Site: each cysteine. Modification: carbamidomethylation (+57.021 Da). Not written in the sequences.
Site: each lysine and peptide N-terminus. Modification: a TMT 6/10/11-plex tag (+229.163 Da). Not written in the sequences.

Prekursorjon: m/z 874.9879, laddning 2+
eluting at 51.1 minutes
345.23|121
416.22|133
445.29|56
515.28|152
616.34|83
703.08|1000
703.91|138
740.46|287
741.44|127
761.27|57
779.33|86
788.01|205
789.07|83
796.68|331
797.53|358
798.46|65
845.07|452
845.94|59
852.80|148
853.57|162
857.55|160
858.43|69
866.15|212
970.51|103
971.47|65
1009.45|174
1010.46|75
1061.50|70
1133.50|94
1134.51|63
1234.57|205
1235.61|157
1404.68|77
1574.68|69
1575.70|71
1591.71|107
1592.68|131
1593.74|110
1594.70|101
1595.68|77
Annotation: 740.46 [y4], 970.51 [y6], 1133.50 [y7], 1234.57 [y8], 1404.68 [y10], 703.08 [y10^2], 345.23 [b1], 416.22 [b2], 515.28 [b3], 616.34 [b4], 779.33 [b5], 1009.45 [b7], 1574.68 [b10], 788.01 [b10^2], 761.27 [b5-H2O], 866.15 [precursor-H2O^2], 741.44 [y4 isotope], 971.47 [y6 isotope], 1010.46 [b7 isotope], 1134.51 [y7 isotope], 1235.61 [y8 isotope], 1575.70 [b10 isotope]
Match: DAVTYTEHAKR (99%)
Mods: only the fixed ones
Elemental formula: C71[13C]8H127N19[15N]2O23
Matched intensity: 57%
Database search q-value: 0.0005
Observed mass: 1747.961 Da
Order not shown by the fragments: T6-E7, H8-K10

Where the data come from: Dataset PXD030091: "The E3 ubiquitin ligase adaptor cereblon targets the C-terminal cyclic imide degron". Organisms in this study: Homo sapiens and Bos taurus. Sample conditions: strain: HEK293T; material: cells. Proteins were digested with trypsin. Instrument: Orbitrap Fusion Lumos (fragmentation by CID). Fragment masses are of low resolution, good to about 0.5 m/z.